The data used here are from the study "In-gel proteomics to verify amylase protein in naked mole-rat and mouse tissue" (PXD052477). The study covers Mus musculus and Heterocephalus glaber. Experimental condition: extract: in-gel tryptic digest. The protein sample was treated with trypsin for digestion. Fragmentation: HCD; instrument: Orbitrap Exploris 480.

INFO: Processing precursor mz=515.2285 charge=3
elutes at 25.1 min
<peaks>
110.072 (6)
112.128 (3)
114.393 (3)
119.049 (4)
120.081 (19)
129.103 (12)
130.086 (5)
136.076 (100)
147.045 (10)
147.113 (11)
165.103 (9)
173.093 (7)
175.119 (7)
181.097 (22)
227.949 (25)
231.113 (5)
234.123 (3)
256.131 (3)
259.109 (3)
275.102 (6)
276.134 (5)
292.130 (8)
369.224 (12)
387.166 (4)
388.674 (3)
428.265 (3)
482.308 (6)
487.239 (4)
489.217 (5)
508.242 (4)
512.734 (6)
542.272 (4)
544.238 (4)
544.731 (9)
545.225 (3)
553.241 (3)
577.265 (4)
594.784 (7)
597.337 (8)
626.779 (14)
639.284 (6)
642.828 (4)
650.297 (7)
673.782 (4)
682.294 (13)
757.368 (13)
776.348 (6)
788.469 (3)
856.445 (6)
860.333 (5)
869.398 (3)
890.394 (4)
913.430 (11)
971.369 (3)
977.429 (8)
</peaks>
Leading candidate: YQFQSNHMDM[+15.9949]VK, 90%; else YQFQSNHM[+15.9949]DMVK, 10%
Mods: oxidation on M10 | Matched intensity: 53% | Bonds covered: 8 of 11 | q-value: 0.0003 | Order taken from the database: Y1-Q2, D9-V11
Peaks accounted for (best match): Y immonium = 136.076, F immonium = 120.081, y10++ = 626.779, y11-NH3++ = 682.294, y1-H2O+ = 129.103, y1+ = 147.113, y9-NH3++ = 544.731, y8+ = 977.429, b2+ = 292.130, y6+ = 776.348, b2-NH3+ = 275.102, H immonium = 110.072, y5+ = 639.284, y1-NH3+ = 130.086, internal-QF = 276.134, y8++ = 489.217, y9-H2O++ = 544.238, y4+ = 508.242, y7+ = 890.394, y9++ = 553.241, y6++ = 388.674